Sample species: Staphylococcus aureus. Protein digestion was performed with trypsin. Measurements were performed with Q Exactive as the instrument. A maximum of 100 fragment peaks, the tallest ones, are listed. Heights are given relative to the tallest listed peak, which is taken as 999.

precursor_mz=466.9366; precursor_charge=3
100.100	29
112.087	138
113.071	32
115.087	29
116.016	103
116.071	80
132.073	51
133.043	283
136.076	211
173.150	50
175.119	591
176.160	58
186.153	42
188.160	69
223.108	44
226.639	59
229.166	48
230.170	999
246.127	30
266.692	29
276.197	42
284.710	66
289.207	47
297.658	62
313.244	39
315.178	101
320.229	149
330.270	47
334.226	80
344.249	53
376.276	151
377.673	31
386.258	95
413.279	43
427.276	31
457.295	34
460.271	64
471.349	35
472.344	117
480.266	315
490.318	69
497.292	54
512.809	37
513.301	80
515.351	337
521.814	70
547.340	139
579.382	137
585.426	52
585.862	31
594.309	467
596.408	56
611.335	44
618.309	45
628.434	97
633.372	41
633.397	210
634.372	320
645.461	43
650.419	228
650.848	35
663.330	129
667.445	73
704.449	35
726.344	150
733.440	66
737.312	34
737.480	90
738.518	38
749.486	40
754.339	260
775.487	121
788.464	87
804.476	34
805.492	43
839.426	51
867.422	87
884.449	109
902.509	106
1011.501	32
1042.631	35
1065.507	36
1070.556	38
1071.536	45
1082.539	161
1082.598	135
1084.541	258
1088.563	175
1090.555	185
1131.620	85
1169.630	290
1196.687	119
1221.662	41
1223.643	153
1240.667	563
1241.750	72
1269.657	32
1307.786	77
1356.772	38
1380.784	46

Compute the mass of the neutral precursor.
The calculation (m/z − 1.00728) × 3 returns 1397.788 Da.

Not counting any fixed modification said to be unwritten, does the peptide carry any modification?
Yes, this peptide has a TMT 6/10/11-plex tag on the N-terminus, carbamidomethylation on C4 and a TMT 6/10/11-plex tag on K6.

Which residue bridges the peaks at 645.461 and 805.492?
Delta = 160.031; match: cysteine (C) with carbamidomethylation (residue mass 160.031).

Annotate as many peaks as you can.
230.170 (cleaved tag), 175.119 (y1), 594.309 (b3), 515.351 (y2-NH3), 480.266 (b2), 133.043 (immonium C(cam)), 754.339 (b4), 136.076 (immonium Y), 726.344 (a4), 112.087 (immonium R-NH3), 1082.598 (y6), 902.509 (y5-NH3), 628.434 (y3-NH3), 788.464 (y4-NH3), 867.422 (b5), 460.271 (y5²⁺), 839.426 (a5), 289.207 (a1), 645.461 (y3), 805.492 (y4), 737.312 (b4-NH3), 266.692 (y2²⁺)

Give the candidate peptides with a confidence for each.
(tmt)-SYNC(cam)LK(tmt)R - secure, 99%

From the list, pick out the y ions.
y1, y2, y3, y4, y5 and y6.